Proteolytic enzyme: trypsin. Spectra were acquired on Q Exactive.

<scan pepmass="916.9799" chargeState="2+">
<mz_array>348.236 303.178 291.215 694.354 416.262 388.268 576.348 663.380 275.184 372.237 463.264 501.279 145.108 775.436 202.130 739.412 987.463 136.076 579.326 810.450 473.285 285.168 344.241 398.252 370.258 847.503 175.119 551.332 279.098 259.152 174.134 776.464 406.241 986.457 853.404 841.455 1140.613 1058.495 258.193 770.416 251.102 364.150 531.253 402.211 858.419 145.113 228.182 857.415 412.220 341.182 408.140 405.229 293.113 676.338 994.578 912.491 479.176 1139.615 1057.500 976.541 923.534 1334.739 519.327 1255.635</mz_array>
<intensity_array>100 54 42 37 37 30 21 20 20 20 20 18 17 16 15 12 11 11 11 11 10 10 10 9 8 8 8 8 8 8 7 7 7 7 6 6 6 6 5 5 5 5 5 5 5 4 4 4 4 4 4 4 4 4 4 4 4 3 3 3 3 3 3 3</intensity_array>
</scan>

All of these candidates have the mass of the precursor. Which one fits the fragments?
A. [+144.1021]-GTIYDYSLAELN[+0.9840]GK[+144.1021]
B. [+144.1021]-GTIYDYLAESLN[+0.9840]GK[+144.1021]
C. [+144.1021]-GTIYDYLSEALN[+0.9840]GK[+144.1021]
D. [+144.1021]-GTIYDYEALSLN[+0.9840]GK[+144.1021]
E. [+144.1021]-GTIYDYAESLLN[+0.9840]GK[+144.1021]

The answer is [+144.1021]-GTIYDYEALSLN[+0.9840]GK[+144.1021], option D. Matched fragment ions of the b and y series: 12 for A, 13 for B, 12 for C, 17 for D and 14 for E.

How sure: 99%
Fragment assignments:
  136.08 immonium Y
  145.11 tag ion
  174.13 a_1
  202.13 b_1
  251.10 int(YD-CO)
  275.18 a_2
  279.10 int(YD)
  285.17 b_2-H2O
  291.22 y_1
  293.11 int(YE)
  303.18 b_2
  348.24 y_2
  364.15 int(YEA)
  388.27 a_3
  398.25 b_3-H2O
  408.14 int(DYE)
  416.26 b_3
  463.26 y_3
  479.18 int(DYEA)
  551.33 a_4
  576.35 y_4
  579.33 b_4
  663.38 y_5
  676.34 b_5-H2O
  694.35 b_5
  776.46 y_6
  847.50 y_7
  857.42 b_6
  858.42 b_6 13C
  976.54 y_8
  986.46 b_7
  1057.50 b_8
  1139.62 y_9